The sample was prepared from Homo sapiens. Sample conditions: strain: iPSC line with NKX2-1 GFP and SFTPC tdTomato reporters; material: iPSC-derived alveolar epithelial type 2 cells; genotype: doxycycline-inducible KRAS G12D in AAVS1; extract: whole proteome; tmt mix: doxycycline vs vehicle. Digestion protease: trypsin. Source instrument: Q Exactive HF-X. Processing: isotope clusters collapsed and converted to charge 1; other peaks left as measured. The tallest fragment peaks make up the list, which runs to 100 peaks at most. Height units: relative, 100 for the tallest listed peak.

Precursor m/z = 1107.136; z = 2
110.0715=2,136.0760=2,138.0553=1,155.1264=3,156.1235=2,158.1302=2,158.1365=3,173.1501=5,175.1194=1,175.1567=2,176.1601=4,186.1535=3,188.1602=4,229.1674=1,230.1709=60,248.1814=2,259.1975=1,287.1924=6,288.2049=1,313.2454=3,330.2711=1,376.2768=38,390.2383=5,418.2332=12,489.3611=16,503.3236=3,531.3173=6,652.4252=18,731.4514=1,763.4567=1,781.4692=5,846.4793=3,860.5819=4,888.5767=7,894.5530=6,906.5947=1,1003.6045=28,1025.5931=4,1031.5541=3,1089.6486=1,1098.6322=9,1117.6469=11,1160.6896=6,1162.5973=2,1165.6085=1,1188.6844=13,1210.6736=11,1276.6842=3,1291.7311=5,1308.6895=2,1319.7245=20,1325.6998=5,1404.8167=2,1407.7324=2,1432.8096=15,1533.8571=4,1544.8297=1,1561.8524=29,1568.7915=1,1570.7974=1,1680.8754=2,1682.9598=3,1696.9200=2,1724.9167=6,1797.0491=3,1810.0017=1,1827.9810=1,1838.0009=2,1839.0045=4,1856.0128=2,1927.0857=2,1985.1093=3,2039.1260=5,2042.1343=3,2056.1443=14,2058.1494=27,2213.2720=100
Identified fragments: parent at 2213.27, cleaved tag at 230.17, y1 at 376.28, b10 at 1561.85, b5 at 1003.60, b8 at 1319.72, y3 at 652.43, y2 at 489.36, b9 at 1432.81, b7 at 1188.68, b2 at 418.23, y8 at 1210.67, b6 at 1117.65, parent-NH3^2+ at 1098.63, b4 at 888.58, y5 at 894.55, b3 at 531.32, a7 at 1160.69, b11 at 1724.92, b1 at 287.19, a8 at 1291.73, y4 at 781.47, a2 at 390.24, y9 at 1325.70, a10 at 1533.86, y6 at 1025.59, a4 at 860.58, a3 at 503.32, y10 at 1682.96, a11 at 1696.92, y12 at 1927.09, immonium Y at 136.08, a9 at 1404.82, b12 at 1838.00, a1 at 259.20, y4-H2O at 763.46, a6 at 1089.65, a12 at 1810.00, b10-NH3 at 1544.83
Candidate: [TMT6plex]-GMLK[TMT6plex]DNAMLEYLK[TMT6plex]
Probability correct: 99%
Modified residues: a TMT 6/10/11-plex tag on the N-terminus, a TMT 6/10/11-plex tag on K4 and a TMT 6/10/11-plex tag on K13; Elemental formula: C91[13C]12H172N19[15N]3O26S2; Calculated mass: 2212.2568 Da; Matched intensity: 79%; Taxon: Homo sapiens; Precursor neutral mass: 2212.257 Da